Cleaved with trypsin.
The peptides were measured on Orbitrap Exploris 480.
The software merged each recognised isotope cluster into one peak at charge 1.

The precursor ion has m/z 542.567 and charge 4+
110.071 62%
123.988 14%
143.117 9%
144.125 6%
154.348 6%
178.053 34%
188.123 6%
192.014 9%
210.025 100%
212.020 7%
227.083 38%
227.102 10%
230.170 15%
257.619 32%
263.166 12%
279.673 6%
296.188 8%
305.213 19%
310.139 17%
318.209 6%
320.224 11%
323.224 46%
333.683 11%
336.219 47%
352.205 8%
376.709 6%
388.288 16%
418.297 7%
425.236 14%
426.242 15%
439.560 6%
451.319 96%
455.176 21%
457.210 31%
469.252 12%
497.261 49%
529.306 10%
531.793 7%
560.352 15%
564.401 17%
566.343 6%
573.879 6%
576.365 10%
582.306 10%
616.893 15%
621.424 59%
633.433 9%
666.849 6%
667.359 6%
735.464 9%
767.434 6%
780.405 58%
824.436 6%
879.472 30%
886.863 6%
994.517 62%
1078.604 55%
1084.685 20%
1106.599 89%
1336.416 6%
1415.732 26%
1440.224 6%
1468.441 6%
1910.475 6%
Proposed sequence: (+304.21)-SHHNVGGLPETLGLK(+304.21) - 99%
Modifications: a TMTpro tag on the N-terminus and a TMTpro tag on K15
Elemental formula: C84[13C]14H161N23[15N]4O27
Monoisotopic mass: 2166.2406 Da
Share of listed intensity explained: 43%
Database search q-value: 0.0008
Marked peaks:
110.071 62% "imm. H"
123.988 14% "?"
143.117 9% "?"
144.125 6% "?"
154.348 6% "?"
178.053 34% "?"
188.123 6% "?"
192.014 9% "?"
210.025 100% "?"
212.020 7% "?"
227.083 38% "?"
227.102 10% "?"
230.170 15% "?"
257.619 32% "?"
263.166 12% "?"
279.673 6% "?"
296.188 8% "?"
305.213 19% "tag ion"
310.139 17% "?"
318.209 6% "?"
320.224 11% "?"
323.224 46% "?"
333.683 11% "b3^2"
336.219 47% "?"
352.205 8% "?"
376.709 6% "?"
388.288 16% "?"
418.297 7% "?"
425.236 14% "?"
426.242 15% "?"
439.560 6% "?"
451.319 96% "y1"
455.176 21% "?"
457.210 31% "?"
469.252 12% "?"
497.261 49% "b7^2"
529.306 10% "b2"
531.793 7% "?"
560.352 15% "?"
564.401 17% "y2"
566.343 6% "?"
573.879 6% "?"
576.365 10% "?"
582.306 10% "?"
616.893 15% "?"
621.424 59% "y3"
633.433 9% "?"
666.849 6% "b10^2"
667.359 6% "?"
735.464 9% "?"
767.434 6% "?"
780.405 58% "b4"
824.436 6% "?"
879.472 30% "b5"
886.863 6% "?"
994.517 62% "?"
1078.604 55% "a8"
1084.685 20% "?"
1106.599 89% "b8"
1336.416 6% "?"
1415.732 26% "b11-H2O"
1440.224 6% "?"
1468.441 6% "?"
1910.475 6% "?"